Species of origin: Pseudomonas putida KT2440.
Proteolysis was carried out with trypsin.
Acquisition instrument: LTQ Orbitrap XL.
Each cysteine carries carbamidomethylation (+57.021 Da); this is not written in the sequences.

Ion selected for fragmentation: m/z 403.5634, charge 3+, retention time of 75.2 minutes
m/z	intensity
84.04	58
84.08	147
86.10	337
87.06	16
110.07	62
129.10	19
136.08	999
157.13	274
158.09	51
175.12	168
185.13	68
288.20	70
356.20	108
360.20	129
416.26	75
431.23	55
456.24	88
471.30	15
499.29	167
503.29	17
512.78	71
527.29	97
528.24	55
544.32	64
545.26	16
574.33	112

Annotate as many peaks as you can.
[(175.12, "y1 +R"), (288.20, "y2 +L"), (416.26, "y4 +AG"), (503.29, "y5 +S"), (574.33, "y6 +A"), (356.20, "y7^2+ +H"), (456.24, "y9^2+ +AE"), (512.78, "y10^2+ +L"), (185.13, "b2 +AL"), (158.09, "y1-NH3"), (157.13, "a2"), (84.04, "Imm-E-H2O"), (86.10, "Imm-L/I"), (110.07, "Imm-H")]

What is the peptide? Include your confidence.
1. ALLAEHASAGLR | 0.99

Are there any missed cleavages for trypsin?
Missed cleavages: none.

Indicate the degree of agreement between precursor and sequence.
That is an error of +0.9 ppm, since the calculated m/z is 403.5630.